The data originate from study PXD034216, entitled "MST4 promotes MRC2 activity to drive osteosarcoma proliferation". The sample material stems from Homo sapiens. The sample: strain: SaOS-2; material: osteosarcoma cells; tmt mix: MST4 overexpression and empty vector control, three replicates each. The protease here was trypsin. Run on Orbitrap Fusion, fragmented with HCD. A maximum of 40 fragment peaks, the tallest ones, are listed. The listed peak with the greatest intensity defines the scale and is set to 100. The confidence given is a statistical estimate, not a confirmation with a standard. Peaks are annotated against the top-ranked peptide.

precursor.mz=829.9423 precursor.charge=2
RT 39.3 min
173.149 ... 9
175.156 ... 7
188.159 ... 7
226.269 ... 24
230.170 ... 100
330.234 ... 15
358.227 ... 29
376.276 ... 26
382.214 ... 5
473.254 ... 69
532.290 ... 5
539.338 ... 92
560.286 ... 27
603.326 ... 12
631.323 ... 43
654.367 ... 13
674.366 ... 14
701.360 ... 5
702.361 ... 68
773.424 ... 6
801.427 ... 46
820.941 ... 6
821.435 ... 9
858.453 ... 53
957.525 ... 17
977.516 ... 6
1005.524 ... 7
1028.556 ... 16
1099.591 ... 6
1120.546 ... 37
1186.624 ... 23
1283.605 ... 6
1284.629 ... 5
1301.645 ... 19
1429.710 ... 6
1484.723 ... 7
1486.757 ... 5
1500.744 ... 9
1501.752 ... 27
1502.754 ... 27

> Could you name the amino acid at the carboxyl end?
Lysine (K).

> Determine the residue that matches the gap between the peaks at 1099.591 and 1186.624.
The observed gap, 87.033, agrees with the residue mass of serine (S), 87.032.

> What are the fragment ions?
| m/z | ion |
|---|---|
| 376.276 | y1 +K(tmt) |
| 539.338 | y2 +Y |
| 654.367 | y3 +D |
| 957.525 | y6 +VGF |
| 1028.556 | y7 +A |
| 1099.591 | y8 +A |
| 1186.624 | y9 +S |
| 1301.645 | y10 +D |
| 358.227 | b1 +(tmt)-Q |
| 473.254 | b2 +D |
| 560.286 | b3 +S |
| 631.323 | b4 +A |
| 702.361 | b5 +A |
| 801.427 | b6 +V |
| 858.453 | b7 +G |
| 1005.524 | b8 +F |
| 1120.546 | b9 +D |
| 1283.605 | b10 +Y |
| 1284.629 | y10-17 |
| 330.234 | a1 |
| 532.290 | a3 |
| 603.326 | a4 |
| 674.366 | a5 |
| 820.941 | precursor-18^2 |
| 821.435 | precursor-17^2 |
| 230.170 | cleaved tag |

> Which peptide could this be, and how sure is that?
(tmt)-QDSAAVGFDYK(tmt) (99%)

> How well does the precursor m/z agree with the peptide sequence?
That is an error of -1.0 ppm, since the calculated m/z is 829.9431.